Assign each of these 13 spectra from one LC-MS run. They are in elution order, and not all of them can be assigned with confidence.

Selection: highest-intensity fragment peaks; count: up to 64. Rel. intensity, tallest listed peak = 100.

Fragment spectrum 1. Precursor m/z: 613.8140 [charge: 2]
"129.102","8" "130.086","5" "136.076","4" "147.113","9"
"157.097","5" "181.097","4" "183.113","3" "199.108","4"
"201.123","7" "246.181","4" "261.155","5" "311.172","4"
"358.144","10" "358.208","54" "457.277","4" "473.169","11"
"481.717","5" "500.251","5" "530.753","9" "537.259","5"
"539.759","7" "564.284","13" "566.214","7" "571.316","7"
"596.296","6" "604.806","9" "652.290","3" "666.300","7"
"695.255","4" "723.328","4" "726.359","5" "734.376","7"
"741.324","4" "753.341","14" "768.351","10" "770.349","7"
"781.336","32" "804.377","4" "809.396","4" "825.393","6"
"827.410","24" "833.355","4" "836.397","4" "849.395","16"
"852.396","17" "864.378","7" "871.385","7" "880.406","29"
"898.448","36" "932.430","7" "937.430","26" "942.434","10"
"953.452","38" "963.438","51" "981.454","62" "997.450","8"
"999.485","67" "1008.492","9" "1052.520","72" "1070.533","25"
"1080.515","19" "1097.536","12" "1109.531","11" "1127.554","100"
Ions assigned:
* 147.113 = y1
* 246.181 = y2
* 726.359 = y6
* 827.410 = y7
* 898.448 = y8
* 999.485 = y9
* 500.251 = y9²⁺
* 1070.533 = y10
* 1127.554 = y11
* 564.284 = y11²⁺
* 157.097 = b2
* 652.290 = b7
* 781.336 = b8
* 880.406 = b9
* 981.454 = b10
* 1080.515 = b11
* 130.086 = y1-NH3
* 809.396 = y7-H2O
* 1052.520 = y10-H2O
* 311.172 = b4-H2O
* 963.438 = b10-H2O
* 129.102 = a2
* 753.341 = a8
* 953.452 = a10
* 604.806 = p-H2O²⁺
* 183.113 = internal VT-H2O
* 201.123 = internal VT
Proposed peptide: VGATATEEVTVK with a sodium ion in place of a proton (+21.982 Da) (unlocalised) (90%)

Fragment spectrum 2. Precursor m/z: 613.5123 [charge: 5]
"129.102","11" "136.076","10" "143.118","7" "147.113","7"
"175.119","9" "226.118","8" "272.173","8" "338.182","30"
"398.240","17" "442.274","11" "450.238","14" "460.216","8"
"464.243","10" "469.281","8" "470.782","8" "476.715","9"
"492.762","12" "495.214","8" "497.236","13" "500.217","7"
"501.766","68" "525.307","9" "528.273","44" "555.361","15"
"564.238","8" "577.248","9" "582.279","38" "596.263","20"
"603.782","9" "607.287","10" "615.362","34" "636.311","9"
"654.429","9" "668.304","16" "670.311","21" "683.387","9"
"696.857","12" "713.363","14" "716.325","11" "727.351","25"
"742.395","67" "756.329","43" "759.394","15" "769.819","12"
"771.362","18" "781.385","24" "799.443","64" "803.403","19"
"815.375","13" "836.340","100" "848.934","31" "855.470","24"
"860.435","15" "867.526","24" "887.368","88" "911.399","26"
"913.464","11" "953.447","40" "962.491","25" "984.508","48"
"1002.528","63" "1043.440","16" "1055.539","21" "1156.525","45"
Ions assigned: none
Proposed peptide: unassigned

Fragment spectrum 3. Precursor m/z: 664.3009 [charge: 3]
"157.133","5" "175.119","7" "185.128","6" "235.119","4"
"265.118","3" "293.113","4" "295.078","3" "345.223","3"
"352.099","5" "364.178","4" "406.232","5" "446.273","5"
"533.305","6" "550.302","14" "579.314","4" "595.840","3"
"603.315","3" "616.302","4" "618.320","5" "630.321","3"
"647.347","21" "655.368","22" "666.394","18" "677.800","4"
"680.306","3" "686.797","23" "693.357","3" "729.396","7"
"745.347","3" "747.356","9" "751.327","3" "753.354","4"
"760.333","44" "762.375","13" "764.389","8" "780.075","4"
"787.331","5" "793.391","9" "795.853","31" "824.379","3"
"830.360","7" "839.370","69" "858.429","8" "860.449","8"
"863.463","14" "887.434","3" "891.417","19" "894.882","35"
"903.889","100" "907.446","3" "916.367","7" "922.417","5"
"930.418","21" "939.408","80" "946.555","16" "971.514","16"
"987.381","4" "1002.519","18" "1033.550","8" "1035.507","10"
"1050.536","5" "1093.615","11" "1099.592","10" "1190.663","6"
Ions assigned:
* 175.119 = y1
* 345.223 = y3
* 446.273 = y4
* 533.305 = y5
* 647.347 = y6
* 762.375 = y7
* 891.417 = y8
* 686.797 = y13²⁺
* 760.333 = y14²⁺
* 795.853 = y15²⁺
* 839.370 = y16²⁺
* 903.889 = y17²⁺
* 939.408 = y18²⁺
* 185.128 = b2
* 630.321 = y6-NH3
* 745.347 = y7-NH3
* 677.800 = y13-H2O²⁺
* 751.327 = y14-H2O²⁺
* 787.331 = y15-NH3²⁺
* 830.360 = y16-H2O²⁺
* 894.882 = y17-H2O²⁺
* 858.429 = b9-H2O
* 157.133 = a2
Proposed peptide: LAESAFGTVSDEDNSTAVR, carrying a sodium ion in place of a proton (+21.982 Da) at an undetermined site (90%)

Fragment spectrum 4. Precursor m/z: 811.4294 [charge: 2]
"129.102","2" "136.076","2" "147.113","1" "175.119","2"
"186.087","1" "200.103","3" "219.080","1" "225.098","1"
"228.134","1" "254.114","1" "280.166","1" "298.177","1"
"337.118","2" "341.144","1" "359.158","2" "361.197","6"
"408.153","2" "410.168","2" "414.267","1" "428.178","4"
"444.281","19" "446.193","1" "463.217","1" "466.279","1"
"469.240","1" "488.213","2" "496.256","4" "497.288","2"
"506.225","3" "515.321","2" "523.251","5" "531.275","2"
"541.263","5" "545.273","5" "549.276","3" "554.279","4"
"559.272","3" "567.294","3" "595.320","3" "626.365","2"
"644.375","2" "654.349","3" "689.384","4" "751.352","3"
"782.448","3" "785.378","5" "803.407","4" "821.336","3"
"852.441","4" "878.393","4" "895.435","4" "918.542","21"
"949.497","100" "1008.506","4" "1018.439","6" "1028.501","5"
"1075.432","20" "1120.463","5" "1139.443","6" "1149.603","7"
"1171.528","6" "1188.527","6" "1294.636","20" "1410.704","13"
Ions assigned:
* 147.113 = y1
* 444.281 = y4
* 515.321 = y5
* 689.384 = y7
* 852.441 = y8
* 949.497 = y9
* 1149.603 = y11
* 1410.704 = y14
* 298.177 = b3
* 559.272 = b6
* 129.102 = y1-H2O
* 280.166 = b3-H2O
* 541.263 = b6-H2O
* 654.349 = b7-H2O
* 531.275 = a6
* 359.158 = internal PSSS
* 506.225 = internal PYSSA
* 136.076 = imm(Y)
Proposed peptide: LPSSSSIPYSSAPSIK with an M+1 precursor (99%)
Chemical formula: C72H117N17O25; Matched intensity: 48%

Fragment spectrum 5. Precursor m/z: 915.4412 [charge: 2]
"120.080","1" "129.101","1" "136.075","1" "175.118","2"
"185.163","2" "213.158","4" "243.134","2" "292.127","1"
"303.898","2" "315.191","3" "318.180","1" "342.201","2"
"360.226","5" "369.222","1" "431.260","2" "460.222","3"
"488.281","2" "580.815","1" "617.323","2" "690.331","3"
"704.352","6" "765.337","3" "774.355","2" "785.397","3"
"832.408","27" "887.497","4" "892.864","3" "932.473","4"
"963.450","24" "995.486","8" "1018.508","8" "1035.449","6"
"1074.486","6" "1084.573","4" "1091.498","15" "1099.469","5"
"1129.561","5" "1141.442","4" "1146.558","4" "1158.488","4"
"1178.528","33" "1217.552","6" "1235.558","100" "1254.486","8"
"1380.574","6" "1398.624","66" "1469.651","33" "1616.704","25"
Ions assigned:
* 175.118 = y1
* 488.281 = y4
* 617.323 = y5
* 704.352 = y6
* 832.408 = y8
* 963.450 = y9
* 1091.498 = y10
* 1178.528 = y11
* 1235.558 = y12
* 1398.624 = y13
* 1469.651 = y14
* 213.158 = b2
* 360.226 = b3
* 431.260 = b4
* 1074.486 = y10-NH3
* 1217.552 = y12-H2O
* 185.163 = a2
* 243.134 = internal EI
* 292.127 = internal AYG
* 318.180 = internal VFA
* 120.080 = imm(F)
* 136.075 = imm(Y)
Proposed peptide: IVFAYGSQMGASEEIAR with an M+1 precursor (99%)
Chemical formula: C80H125N21O26S; Matched intensity: 74%

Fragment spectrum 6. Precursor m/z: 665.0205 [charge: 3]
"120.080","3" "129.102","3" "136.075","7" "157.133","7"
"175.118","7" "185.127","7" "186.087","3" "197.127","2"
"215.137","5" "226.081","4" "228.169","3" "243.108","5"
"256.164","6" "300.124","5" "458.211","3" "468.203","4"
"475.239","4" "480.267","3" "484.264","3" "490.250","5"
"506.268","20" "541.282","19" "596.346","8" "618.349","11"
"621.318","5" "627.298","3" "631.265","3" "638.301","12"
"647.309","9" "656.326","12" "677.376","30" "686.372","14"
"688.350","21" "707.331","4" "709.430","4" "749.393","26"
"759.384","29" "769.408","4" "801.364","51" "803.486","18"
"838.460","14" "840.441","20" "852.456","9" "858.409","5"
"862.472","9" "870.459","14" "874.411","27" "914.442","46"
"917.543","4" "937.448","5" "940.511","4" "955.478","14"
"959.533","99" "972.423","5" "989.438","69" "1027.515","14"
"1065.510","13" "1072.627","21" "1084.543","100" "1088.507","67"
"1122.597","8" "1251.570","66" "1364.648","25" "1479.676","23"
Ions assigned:
* 175.118 = y1
* 618.349 = y5
* 749.393 = y6
* 862.472 = y7
* 959.533 = y8
* 480.267 = y8²⁺
* 1122.597 = y9
* 656.326 = b7
* 769.408 = b8
* 870.459 = b9
* 852.456 = b9-H2O
* 136.075 = imm(Y)
Proposed peptide: KEGGLGNLTYPLMSDLKR with an M+1 precursor (90%)
Chemical formula: C87H146N24O27S; Matched intensity: 19%

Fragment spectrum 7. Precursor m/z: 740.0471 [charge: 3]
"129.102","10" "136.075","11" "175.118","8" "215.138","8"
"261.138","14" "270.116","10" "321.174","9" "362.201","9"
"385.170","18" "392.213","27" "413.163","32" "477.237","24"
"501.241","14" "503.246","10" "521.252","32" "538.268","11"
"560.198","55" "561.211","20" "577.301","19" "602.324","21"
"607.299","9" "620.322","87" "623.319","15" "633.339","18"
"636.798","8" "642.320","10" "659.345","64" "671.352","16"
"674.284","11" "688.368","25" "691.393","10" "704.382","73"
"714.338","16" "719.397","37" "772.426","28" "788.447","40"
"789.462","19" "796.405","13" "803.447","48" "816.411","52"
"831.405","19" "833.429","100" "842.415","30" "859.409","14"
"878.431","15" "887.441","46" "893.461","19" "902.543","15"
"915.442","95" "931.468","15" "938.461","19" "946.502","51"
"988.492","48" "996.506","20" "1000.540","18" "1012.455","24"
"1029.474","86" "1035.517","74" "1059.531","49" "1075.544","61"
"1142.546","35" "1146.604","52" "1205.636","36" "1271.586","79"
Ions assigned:
* 321.174 = y3
* 392.213 = y4
* 521.252 = y5
* 620.322 = y6
* 719.397 = y7
* 833.429 = y8
* 946.502 = y9
* 1075.544 = y10
* 714.338 = b7
* 1029.474 = b10
* 1142.546 = b11
* 1271.586 = b12
* 129.102 = y1-H2O
* 503.246 = y5-H2O
* 602.324 = y6-H2O
* 816.411 = y8-NH3
* 1012.455 = b10-NH3
Proposed peptide: IGN[+0.9840]NADKDSLLELNVVEASSK with an M+1 precursor (45%) / IGNN[+0.9840]ADKDSLLELNVVEASSK with an M+1 precursor (45%)

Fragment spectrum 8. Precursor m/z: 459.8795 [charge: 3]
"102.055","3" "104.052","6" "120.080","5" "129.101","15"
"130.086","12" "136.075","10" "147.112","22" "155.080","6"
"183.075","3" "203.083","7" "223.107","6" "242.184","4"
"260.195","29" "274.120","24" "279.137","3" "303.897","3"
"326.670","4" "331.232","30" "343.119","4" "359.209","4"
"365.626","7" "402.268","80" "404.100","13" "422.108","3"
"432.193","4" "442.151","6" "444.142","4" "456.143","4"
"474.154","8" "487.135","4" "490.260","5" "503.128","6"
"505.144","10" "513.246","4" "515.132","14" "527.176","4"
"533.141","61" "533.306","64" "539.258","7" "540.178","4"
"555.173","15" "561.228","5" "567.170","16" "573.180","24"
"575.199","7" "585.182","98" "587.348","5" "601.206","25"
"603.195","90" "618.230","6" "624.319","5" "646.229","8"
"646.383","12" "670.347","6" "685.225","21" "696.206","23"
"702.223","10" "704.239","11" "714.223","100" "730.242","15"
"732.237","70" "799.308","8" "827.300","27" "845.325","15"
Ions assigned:
* 147.112 = y1
* 260.195 = y2
* 331.232 = y3
* 402.268 = y4
* 533.306 = y5
* 603.195 = b5
* 732.237 = b6
* 845.325 = b7
* 129.101 = y1-H2O
* 130.086 = y1-NH3
* 242.184 = y2-H2O
* 183.075 = b2-NH3
* 585.182 = b5-H2O
* 714.223 = b6-H2O
* 575.199 = a5
* 704.239 = a6
* 203.083 = internal MA
* 274.120 = internal MAA
* 404.100 = internal SYE[+23.9581]
* 533.141 = internal SYE[+23.9581]E
* 102.055 = imm(E)
* 104.052 = imm(M)
* 136.075 = imm(Y)
Proposed peptide: QASYEEIMAALK with an aluminium ion in place of three protons (+23.958 Da) (unlocalised) (90%)

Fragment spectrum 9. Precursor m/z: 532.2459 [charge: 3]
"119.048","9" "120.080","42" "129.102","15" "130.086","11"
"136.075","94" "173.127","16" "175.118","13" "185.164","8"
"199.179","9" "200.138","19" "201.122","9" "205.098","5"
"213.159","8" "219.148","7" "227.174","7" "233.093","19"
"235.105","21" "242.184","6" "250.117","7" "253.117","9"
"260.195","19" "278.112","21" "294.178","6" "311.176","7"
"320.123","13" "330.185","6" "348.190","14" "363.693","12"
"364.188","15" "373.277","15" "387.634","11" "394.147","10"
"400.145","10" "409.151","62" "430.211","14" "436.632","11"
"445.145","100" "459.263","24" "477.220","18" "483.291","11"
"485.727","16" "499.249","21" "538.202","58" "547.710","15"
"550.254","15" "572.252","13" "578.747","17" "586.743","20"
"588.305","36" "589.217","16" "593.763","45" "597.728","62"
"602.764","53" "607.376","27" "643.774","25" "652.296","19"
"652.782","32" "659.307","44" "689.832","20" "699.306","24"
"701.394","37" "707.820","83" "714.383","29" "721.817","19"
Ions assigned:
* 260.195 = y2
* 373.277 = y3
* 607.376 = y5
* 430.211 = y7²⁺
* 602.764 = y10²⁺
* 659.307 = y11²⁺
* 278.112 = b2
* 129.102 = y1-H2O
* 130.086 = y1-NH3
* 242.184 = y2-H2O
* 485.727 = y8-H2O²⁺
* 550.254 = y9-H2O²⁺
* 593.763 = y10-H2O²⁺
* 707.820 = y12-NH3²⁺
* 250.117 = a2
* 348.190 = internal SFL
* 120.080 = imm(F)
* 136.075 = imm(Y)
Proposed peptide: YNISEEDVSFLLK with a calcium ion in place of two protons (+37.947 Da); the site is not settled (90%)

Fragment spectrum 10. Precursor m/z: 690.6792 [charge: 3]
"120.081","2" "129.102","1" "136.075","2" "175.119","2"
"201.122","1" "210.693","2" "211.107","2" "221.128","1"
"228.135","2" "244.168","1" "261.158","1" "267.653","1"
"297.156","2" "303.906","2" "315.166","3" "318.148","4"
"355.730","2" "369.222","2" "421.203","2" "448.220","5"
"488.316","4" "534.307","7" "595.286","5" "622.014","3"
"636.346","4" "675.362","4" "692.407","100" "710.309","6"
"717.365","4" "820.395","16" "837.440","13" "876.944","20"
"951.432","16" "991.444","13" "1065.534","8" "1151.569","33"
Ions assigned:
* 175.119 = y1
* 534.307 = y4
* 267.653 = y4²⁺
* 837.440 = y7
* 820.395 = y13²⁺
* 876.944 = y14²⁺
* 318.148 = b3
* 991.444 = b8
* 120.081 = imm(F)
* 136.075 = imm(Y)
Proposed peptide: M[+15.9949]GLLFIYDLETTTPVYR plus a sodium ion in place of a proton (+21.982 Da), site not determined (40%) / none of these (60%)

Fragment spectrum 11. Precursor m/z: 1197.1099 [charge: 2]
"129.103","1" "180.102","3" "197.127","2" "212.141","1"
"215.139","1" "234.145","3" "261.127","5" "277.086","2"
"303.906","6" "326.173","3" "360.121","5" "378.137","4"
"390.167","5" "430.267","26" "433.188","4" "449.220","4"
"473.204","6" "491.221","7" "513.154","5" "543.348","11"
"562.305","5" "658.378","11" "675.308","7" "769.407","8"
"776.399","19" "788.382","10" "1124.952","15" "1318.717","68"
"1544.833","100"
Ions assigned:
* 234.145 = y2
* 430.267 = y4
* 543.348 = y5
* 658.378 = y6
* 1318.717 = y12
* 1544.833 = y14
* 261.127 = b2
* 390.167 = b3
* 491.221 = b4
* 129.103 = y1-H2O
* 197.127 = b2-CH4SO
* 326.173 = b3-CH4SO
* 473.204 = b4-H2O
* 215.139 = internal TL
* 277.086 = internal M[+15.9949]E
* 449.220 = internal PFGF
* 562.305 = internal PFGFI
Proposed peptide: IM[+15.9949]ETLENPEPFGFIVDLPVSK with an M+2 precursor (80%) / IM[+15.9949]ETLEN[+0.9840]PEPFGFIVDLPVSK with an M+1 precursor (10%)
The extra dalton could be deamidation or an isotope peak.

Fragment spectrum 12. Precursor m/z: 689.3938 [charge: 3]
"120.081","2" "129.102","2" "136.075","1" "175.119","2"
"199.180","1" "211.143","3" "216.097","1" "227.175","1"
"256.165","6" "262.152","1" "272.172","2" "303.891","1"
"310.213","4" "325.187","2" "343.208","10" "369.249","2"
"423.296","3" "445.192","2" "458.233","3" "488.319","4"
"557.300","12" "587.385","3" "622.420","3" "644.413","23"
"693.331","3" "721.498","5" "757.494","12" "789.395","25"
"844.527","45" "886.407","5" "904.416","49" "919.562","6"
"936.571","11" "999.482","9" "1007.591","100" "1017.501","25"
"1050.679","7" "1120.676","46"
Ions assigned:
* 175.119 = y1
* 262.152 = y2
* 488.319 = y4
* 587.385 = y5
* 644.413 = y6
* 757.494 = y7
* 844.527 = y8
* 1007.591 = y9
* 1120.676 = y10
* 199.180 = internal IL-CO
* 227.175 = internal IL
* 256.165 = internal AAI
* 369.249 = internal AAIL
* 120.081 = imm(F)
* 136.075 = imm(Y)
Proposed peptide: FPSEVKAAILYSLGVLLSR with an M+3 precursor (99%)
Chemical formula: C97H159N23O26; Matched intensity: 56%

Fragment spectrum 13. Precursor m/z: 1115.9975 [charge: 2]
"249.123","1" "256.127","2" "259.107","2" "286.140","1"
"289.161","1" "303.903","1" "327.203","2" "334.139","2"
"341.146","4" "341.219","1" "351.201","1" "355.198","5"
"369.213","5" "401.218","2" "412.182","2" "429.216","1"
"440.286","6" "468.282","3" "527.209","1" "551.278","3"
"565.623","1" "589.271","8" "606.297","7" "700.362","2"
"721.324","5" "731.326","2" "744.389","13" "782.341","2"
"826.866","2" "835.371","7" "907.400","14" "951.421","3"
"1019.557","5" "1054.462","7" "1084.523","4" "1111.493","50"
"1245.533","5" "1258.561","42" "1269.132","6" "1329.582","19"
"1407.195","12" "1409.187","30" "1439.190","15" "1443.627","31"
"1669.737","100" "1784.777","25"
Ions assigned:
* 289.161 = y3
* 606.297 = y5
* 721.324 = y6
* 907.400 = y7
* 1054.462 = y8
* 1111.493 = y9
* 1258.561 = y10
* 1443.627 = y12
* 1669.737 = y14
* 835.371 = y14²⁺
* 1784.777 = y15
* 334.139 = b3
* 589.271 = y5-NH3
* 826.866 = y14-NH3²⁺
* 259.107 = b2-H2O
* 429.216 = b4-H2O
* 249.123 = a2
* 286.140 = internal GID
* 341.146 = internal PEN
* 412.182 = internal PENA
Proposed peptide: EFGIDPENAFGFWDW[+31.9898]VGGR (85%) / none of these (15%)
Chemical formula: C104H135N25O31; Matched intensity: 68%

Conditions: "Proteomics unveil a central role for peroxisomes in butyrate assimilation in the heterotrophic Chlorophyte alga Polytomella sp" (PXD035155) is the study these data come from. The sample originates from Polytomella sp. SAG 198.80. Sample conditions: strain: SAG 198.80; material: cells; medium: HAP medium with acetate (1 gC/L); time: exponential growth phase. The sample was digested using trypsin. The instrument was Q Exactive HF.